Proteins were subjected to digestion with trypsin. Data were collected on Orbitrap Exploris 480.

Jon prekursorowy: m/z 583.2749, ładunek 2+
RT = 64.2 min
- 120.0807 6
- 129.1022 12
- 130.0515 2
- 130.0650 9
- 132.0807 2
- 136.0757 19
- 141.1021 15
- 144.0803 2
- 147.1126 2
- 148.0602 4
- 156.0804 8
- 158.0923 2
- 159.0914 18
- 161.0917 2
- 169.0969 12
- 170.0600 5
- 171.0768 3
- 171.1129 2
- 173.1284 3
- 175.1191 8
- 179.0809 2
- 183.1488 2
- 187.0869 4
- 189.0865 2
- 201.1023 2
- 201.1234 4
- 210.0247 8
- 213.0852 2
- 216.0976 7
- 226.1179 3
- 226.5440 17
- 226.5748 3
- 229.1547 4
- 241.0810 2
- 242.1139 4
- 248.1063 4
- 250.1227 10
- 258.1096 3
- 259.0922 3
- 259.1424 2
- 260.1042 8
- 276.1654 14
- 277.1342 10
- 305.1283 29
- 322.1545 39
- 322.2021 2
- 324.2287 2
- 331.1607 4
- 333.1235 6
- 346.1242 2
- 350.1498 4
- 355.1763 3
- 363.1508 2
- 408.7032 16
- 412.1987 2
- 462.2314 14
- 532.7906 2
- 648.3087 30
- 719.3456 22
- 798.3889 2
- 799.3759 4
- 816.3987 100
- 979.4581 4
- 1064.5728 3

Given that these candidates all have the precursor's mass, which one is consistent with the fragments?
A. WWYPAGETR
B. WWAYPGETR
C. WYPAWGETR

C; WYPAWGETR. Matched fragment ions of the b and y series: 4 for A, 4 for B and 9 for C.

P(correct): 0.99
Fragment annotation:
  175.1191 y1
  276.1654 y2
  462.2314 y4
  648.3087 y5
  719.3456 y6
  816.3987 y7
  408.7032 y7^2
  979.4581 y8
  350.1498 b2
  158.0923 y1-17
  259.1424 y2-17
  798.3889 y7-18
  799.3759 y7-17
  322.1545 a2
  141.1021 int PA-28
  169.0969 int PA
  355.1763 int PAW
  412.1987 int PAWG
  136.0757 immonium Y
  159.0914 immonium W